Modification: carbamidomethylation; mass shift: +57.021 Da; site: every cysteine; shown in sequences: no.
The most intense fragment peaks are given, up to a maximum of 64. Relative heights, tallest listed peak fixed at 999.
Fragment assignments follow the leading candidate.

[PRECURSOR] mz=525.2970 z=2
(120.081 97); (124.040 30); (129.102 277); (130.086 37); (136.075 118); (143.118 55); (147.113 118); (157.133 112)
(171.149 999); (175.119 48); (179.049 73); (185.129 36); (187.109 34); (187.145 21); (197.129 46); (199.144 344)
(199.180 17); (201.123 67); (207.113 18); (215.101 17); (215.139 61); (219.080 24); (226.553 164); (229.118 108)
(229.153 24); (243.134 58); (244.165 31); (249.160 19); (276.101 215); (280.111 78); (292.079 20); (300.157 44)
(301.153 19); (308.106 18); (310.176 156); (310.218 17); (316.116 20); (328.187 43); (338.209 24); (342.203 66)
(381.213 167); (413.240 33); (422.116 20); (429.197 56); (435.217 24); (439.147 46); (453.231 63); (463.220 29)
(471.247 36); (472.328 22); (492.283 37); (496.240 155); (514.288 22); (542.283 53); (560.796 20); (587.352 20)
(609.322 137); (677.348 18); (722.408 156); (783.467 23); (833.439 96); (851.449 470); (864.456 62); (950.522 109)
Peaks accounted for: y1+ at 147.113, y2+ at 310.176, y3+ at 381.213, y4+ at 496.240, y5+ at 609.322, y6+ at 722.408, y7+ at 851.449, y8+ at 950.522, b2+ at 199.144, b3+ at 328.187, y1-H2O+ at 129.102, y1-NH3+ at 130.086, y7-H2O+ at 833.439, a2+ at 171.149, int VE-CO at 201.123, int EL-CO at 215.139, int VE at 229.118, int EL at 243.134, int LDA at 300.157, int VEL at 342.203, int LLDA at 413.240, int LDAY at 463.220, int ELLD at 471.247, immonium Y at 136.075
Candidate: VVELLDAYK [99%]
Mods: none; Formula: C49H80N10O15; Monoisotopic mass: 1048.5805 Da; Error: -1.0 ppm; Backbone bonds with an ion: 8 of 8; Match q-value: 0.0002; Observed mass: 1048.579 Da; Stretches of unproven order: none

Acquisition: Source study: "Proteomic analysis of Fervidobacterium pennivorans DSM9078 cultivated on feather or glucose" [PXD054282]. Organism(s): Fervidobacterium pennivorans DSM 9078. The sample: strain: DSM 9078; genome: CP003260. The peptides come from proteins digested with trypsin. Tandem mass spectra were obtained on Orbitrap Exploris 480.